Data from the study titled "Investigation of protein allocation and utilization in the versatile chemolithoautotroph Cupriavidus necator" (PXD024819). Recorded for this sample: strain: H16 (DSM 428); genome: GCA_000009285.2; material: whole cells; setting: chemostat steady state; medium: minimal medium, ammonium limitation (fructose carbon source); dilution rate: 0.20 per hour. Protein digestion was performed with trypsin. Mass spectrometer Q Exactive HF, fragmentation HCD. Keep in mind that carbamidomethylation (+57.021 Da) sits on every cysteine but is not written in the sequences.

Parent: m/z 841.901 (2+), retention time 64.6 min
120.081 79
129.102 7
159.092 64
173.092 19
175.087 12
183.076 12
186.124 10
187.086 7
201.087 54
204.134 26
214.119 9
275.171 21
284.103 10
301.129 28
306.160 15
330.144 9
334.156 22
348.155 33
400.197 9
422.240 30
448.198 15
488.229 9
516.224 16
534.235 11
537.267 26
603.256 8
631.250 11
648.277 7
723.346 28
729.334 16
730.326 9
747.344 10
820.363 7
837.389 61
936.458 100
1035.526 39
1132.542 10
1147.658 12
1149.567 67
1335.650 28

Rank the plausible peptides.
EAFWNVVNWDFAGK 99%

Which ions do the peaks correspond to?
- y2 +GK, 204.13
- y3 +A, 275.17
- y4 +F, 422.24
- y5 +D, 537.27
- y6 +W, 723.35
- y7 +N, 837.39
- y8 +V, 936.46
- y9 +V, 1035.53
- y10 +N, 1149.57
- y11 +W, 1335.65
- b2 +EA, 201.09
- b3 +F, 348.16
- b4 +W, 534.24
- b5 +N, 648.28
- b6 +V, 747.34
- y1-H2O, 129.10
- y2-H2O, 186.12
- y7-NH3, 820.36
- y10-NH3, 1132.54
- b2-H2O, 183.08
- b3-H2O, 330.14
- b4-H2O, 516.22
- b5-NH3, 631.25
- b6-H2O, 729.33
- b6-NH3, 730.33
- a2, 173.09
- int(NV), 214.12
- int(WN), 301.13
- int(FW-CO), 306.16
- int(FW), 334.16
- int(WNV), 400.20
- int(FWN), 448.20
- imm. F, 120.08
- imm. W, 159.09

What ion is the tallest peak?
m/z: 936.458 | Ion: y8 | Description: the last 8 residues (VNWDFAGK), charge 1+

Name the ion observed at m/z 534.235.
m/z 534.235 corresponds to b4, i.e. the first 4 residues (EAFW), charge 1+.

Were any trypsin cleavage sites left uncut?
None.

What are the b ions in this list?
b2, b3, b4, b5 and b6.